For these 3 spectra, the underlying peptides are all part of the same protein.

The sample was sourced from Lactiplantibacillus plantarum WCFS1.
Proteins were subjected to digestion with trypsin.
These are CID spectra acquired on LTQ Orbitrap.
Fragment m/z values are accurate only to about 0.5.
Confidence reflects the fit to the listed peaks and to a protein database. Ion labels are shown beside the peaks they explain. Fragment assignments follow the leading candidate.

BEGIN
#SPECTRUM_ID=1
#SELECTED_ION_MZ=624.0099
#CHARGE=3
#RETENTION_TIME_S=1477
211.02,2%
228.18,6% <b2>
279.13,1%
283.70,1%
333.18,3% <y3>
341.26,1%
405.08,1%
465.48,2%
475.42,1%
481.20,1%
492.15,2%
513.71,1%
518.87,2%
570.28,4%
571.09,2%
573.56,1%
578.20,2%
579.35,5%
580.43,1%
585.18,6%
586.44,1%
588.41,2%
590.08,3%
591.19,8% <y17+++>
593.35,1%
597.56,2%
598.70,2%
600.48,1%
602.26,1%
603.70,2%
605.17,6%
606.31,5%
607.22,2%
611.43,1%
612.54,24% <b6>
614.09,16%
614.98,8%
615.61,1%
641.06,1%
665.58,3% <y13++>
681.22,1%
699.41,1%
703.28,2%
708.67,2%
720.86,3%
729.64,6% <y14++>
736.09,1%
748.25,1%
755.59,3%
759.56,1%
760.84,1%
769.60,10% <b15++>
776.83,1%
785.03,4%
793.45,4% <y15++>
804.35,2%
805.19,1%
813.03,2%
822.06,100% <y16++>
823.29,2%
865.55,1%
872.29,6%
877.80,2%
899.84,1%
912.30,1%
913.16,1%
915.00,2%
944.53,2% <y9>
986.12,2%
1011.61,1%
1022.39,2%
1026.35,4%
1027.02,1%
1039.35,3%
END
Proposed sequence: VQGQQANTVIKIAADAKD - confident, 99%

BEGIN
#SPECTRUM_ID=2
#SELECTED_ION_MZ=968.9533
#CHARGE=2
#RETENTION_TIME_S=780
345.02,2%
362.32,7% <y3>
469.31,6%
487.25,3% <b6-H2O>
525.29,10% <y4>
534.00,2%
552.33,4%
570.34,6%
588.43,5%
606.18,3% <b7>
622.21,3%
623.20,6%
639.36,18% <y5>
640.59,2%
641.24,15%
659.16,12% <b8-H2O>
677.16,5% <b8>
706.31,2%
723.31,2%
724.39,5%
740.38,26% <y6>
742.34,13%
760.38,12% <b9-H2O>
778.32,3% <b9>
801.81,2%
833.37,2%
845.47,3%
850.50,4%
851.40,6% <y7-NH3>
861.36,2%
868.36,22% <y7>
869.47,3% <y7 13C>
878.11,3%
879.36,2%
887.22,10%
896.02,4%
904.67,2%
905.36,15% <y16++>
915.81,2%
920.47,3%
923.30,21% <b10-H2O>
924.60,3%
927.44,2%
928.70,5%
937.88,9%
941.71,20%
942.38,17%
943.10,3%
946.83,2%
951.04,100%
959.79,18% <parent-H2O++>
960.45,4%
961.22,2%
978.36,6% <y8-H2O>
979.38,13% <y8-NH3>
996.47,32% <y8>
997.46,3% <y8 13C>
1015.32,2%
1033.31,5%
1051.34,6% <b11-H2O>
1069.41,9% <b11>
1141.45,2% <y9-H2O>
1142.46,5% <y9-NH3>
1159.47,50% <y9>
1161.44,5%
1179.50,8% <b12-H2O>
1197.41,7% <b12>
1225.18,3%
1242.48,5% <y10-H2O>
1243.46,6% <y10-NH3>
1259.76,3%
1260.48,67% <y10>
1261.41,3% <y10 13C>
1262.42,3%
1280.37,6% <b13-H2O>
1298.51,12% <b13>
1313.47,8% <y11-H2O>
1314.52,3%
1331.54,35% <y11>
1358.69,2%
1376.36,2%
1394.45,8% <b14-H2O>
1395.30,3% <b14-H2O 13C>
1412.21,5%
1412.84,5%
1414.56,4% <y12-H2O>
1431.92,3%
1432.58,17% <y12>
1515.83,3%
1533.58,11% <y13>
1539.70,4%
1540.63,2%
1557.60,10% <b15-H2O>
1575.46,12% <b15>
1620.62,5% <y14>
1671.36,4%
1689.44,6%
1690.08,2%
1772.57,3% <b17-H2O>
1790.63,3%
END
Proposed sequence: AGTSSTTATYQQTNYNTK - confident, 99%

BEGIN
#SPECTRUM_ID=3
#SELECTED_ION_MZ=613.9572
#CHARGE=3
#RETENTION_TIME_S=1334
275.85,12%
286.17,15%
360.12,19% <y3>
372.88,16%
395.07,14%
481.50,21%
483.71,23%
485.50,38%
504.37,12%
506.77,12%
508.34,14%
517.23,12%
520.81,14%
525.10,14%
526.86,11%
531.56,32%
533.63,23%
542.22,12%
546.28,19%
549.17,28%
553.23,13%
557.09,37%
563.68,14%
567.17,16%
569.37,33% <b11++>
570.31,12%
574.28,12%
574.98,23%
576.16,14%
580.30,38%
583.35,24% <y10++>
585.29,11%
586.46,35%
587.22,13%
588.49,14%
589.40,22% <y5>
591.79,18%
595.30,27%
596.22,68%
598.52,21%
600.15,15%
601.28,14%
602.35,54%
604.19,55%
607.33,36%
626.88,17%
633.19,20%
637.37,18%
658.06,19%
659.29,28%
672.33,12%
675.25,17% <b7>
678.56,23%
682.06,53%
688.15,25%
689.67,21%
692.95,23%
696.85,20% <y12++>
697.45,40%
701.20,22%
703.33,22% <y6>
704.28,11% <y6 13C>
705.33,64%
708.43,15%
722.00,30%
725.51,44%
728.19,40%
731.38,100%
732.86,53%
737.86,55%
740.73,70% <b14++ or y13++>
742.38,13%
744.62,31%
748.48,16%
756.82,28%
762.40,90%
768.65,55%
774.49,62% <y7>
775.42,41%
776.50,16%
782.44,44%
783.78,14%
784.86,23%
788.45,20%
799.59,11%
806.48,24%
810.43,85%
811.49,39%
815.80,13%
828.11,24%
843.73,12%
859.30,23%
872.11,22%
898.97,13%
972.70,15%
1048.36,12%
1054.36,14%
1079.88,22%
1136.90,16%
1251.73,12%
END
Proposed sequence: SDASSQVDYLANTQGQR - confident, 99%

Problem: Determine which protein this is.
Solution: Extracellular protein (lp_2809, F9URS2).

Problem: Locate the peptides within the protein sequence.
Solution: AGTSSTTATYQQTNYNTK (77-94), SDASSQVDYLANTQGQR (95-111), VQGQQANTVIKIAADAKD (204-221).

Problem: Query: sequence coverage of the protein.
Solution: 53 of 221 residues; coverage 24%.